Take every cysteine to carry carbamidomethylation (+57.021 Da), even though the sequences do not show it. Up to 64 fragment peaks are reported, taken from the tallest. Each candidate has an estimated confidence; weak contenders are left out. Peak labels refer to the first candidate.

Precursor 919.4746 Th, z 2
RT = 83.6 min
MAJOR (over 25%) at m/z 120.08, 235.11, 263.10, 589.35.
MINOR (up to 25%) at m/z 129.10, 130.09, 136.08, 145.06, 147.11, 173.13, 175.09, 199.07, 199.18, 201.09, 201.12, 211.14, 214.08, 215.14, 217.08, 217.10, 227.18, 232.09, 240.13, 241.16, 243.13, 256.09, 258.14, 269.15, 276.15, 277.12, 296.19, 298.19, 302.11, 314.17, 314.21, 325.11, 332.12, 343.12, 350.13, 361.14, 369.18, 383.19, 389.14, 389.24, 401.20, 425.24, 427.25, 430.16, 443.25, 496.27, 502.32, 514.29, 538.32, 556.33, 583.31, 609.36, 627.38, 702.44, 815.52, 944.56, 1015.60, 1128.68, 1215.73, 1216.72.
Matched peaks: imm. F (120.08), y1-H2O (129.10), y1-NH3 (130.09), internal SG (145.06), y1 (147.11), internal SL-CO (173.13), internal SE-H2O (199.07), internal IL-CO (199.18), internal AE (201.09), internal SL (201.12), internal SGS-H2O (214.08), internal EI-CO (215.14), internal SE (217.08), internal IL (227.18), internal SGS (232.09), a2 (235.11), internal EI (243.13), y2-H2O (258.14), b2 (263.10), y2 (276.15), internal ILS-H2O (296.19), internal LAE (314.17), internal ILS (314.21), b3-H2O (332.12), b3 (350.13), b4-H2O (389.14), y3 (389.24), internal ESLA (401.20), internal LAEI (427.25), internal EILS (443.25), y4 (502.32), y10-NH3(2+) (556.33), y5 (589.35), y6 (702.44), y7 (815.52), y8 (944.56), y9 (1015.60), y10 (1128.68)
Potential peptides:
* DFSGSESLAEILSLIEK: 99%
Calculated monoisotopic mass: 1836.9357 Da; Precursor mass error: -0.6 ppm; Cleavages seen: 12 of 16; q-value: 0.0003; From protein: Orotidine-5'-phosphate decarboxylase (pyrF, Q73KV7); Location: 78-94; Organism: Treponema denticola

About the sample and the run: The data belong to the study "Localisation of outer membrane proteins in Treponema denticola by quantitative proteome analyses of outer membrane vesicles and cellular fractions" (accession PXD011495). Organism(s): Treponema denticola ATCC 35405. Digested with trypsin. The peptides were measured on Q Exactive.